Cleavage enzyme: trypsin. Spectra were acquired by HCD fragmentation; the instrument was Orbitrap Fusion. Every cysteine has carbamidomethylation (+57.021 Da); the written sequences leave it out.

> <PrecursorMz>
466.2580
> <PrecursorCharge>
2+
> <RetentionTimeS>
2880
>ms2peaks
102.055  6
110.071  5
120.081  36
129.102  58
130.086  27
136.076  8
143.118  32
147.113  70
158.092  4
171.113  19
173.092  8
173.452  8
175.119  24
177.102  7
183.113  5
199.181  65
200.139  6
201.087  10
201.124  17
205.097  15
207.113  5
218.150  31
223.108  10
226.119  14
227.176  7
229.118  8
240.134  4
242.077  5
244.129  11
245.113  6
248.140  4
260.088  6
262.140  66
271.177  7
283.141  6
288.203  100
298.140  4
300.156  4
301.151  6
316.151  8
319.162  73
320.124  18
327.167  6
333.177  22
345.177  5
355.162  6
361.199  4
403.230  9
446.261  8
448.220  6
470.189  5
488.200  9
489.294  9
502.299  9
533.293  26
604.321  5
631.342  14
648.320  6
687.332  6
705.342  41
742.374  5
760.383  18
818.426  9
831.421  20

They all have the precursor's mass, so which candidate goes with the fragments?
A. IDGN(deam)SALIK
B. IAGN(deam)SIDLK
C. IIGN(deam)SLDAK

The answer is C. b and y ion matches: 4 for A, 2 for B and 9 for C.

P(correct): 0.99
Marked peaks: 129.102 -> y1-H2O, 130.086 -> y1-NH3, 147.113 -> y1, 199.181 -> a2, 200.139 -> y2-H2O, 201.124 -> y2-NH3, 218.150 -> y2, 227.176 -> b2, 242.077 -> int. GN(deam)S-H2O, 260.088 -> int. GN(deam)S, 300.156 -> int. LDA, 316.151 -> y3-NH3, 333.177 -> y3, 446.261 -> y4, 533.293 -> y5, 648.320 -> y6, 687.332 -> y7-H2O, 705.342 -> y7, 818.426 -> y8